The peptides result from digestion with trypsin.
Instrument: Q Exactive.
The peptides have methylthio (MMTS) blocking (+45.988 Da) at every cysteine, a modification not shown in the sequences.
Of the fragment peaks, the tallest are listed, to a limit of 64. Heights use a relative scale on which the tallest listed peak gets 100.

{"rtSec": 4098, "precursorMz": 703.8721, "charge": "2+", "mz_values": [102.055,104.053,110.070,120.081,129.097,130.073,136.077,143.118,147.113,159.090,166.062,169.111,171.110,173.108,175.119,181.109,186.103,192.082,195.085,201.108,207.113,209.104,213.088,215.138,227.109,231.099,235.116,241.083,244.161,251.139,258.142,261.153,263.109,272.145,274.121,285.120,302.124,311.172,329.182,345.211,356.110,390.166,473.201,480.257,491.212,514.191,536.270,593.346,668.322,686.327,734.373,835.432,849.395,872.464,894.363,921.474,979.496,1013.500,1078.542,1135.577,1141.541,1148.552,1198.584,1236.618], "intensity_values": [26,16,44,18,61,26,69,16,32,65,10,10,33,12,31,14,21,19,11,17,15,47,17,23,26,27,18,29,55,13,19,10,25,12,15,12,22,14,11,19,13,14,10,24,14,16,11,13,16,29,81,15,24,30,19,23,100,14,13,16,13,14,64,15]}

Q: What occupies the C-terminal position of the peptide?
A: R, arginine.

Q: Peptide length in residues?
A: A total of 14 residues.

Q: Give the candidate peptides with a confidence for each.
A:
  VATGVGSNQITFGR [secure]

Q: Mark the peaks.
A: 979.496 y9, 244.161 a3, 171.110 b2, 175.119 y1, 480.257 y4, 120.081 Imm-F, 143.118 a2, 1135.577 y11, 835.432 y7, 1236.618 y12, 311.172 b4-H2O, 593.346 y5, 329.182 b4

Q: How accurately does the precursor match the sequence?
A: Error -1.2 ppm vs. calculated m/z 703.8730.

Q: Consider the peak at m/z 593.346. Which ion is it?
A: Peak m/z 593.346 -> y5: the last 5 residues (ITFGR), charge 1+.

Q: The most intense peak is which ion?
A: m/z 979.496 is due to y9, that is, the last 9 residues (GSNQITFGR), charge 1+.